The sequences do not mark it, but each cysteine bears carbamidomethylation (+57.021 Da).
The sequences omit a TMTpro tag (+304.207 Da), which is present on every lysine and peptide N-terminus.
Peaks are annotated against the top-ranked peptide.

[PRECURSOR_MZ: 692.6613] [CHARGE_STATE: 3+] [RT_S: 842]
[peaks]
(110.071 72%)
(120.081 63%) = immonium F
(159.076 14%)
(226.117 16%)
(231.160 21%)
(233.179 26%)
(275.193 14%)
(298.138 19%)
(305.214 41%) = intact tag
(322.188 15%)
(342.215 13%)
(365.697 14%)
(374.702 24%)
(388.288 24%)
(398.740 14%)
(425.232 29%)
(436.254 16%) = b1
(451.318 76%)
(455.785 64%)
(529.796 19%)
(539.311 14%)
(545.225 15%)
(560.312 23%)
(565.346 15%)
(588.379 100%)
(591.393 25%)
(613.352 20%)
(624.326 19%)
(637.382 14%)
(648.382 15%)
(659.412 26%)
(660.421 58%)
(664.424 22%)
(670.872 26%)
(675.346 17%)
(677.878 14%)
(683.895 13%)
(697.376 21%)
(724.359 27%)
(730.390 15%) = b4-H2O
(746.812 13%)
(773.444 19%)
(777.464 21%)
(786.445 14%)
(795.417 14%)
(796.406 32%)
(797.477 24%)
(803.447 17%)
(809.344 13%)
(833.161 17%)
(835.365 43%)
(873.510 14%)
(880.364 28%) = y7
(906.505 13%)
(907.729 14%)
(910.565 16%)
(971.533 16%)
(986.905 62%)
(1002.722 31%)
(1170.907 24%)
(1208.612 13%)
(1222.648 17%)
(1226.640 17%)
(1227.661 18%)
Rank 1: MPNTFMAVAMDLCDR
Match probability: 60%
Other candidates: none
Neutral mass: 2074.962 Da

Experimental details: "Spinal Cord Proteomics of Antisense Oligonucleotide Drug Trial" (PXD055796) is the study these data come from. The biological material was derived from Homo sapiens. Sample details: run type: fraction series; material: spinal cord tissue; extract: high-pH reversed-phase peptide fraction; fraction: 05. Digestion was done with trypsin. Fragmentation: HCD; instrument: Orbitrap Astral.